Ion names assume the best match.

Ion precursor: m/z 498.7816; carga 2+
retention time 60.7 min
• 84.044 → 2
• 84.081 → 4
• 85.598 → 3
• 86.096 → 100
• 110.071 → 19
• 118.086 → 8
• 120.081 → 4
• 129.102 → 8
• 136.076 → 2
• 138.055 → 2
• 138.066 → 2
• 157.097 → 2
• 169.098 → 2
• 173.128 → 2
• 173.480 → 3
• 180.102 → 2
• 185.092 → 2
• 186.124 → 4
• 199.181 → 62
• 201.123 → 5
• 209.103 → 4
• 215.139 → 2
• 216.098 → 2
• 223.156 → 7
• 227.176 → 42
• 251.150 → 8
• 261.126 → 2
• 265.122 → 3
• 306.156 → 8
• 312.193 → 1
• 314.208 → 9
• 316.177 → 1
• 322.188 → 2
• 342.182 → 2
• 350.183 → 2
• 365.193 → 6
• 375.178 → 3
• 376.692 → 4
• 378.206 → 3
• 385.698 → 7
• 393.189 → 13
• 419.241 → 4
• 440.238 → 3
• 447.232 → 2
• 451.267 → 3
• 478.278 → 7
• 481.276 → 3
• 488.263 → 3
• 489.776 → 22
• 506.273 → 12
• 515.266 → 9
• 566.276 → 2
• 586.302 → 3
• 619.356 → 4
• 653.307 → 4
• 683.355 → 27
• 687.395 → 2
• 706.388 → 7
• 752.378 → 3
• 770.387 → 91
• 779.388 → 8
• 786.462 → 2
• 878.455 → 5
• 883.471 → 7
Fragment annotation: 86.096 is imm. L/I | 110.071 is imm. H | 118.086 is y1 | 157.097 is int. SP-CO | 169.098 is int. PA | 185.092 is int. SP | 199.181 is a2 | 201.123 is y2-CH4SO | 209.103 is int. AH | 223.156 is int. HI-CO | 227.176 is b2 | 251.150 is int. HI | 261.126 is int. IM(ox) | 265.122 is y2 | 306.156 is int. PAH | 314.208 is b3 | 322.188 is int. AHI | 342.182 is y6++ | 376.692 is y7-H2O++ | 378.206 is y3 | 385.698 is y7++ | 393.189 is int. SPAH | 419.241 is int. PAHI | 440.238 is b8++ | 451.267 is y4-CH4SO | 489.776 is precursor-H2O++ | 515.266 is y4 | 566.276 is int. PAHIM(ox) | 586.302 is y5 | 619.356 is b6 | 683.355 is y6 | 706.388 is y7-CH4SO | 752.378 is y7-H2O | 770.387 is y7 | 883.471 is y8
Hits:
1. LLSPAHIM(ox)V 99%
Modified residues: oxidation on M8; Theoretical neutral mass: 995.5474 Da; Share of listed intensity explained: 83%; Backbone bonds with an ion: 8 of 8; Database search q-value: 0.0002; Protein: RCC1 and BTB domain-containing protein 1 (RCBTB1, Q8NDN9); Taxon: Homo sapiens; Stretches of unproven order: none

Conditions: organism=Homo sapiens. Conditions of this sample: run type: fraction series; strain: SK-N-MC expressing HLA-A*02:01; material: cells; health: Ewing sarcoma; treatment: interferon gamma; dose: 100 IU/mL; time: 24 h; extract: HLA class I peptides (bb7.2 immunoprecipitation); fraction: 4. There was no protease digestion in this experiment. Setup: Orbitrap Fusion, HCD.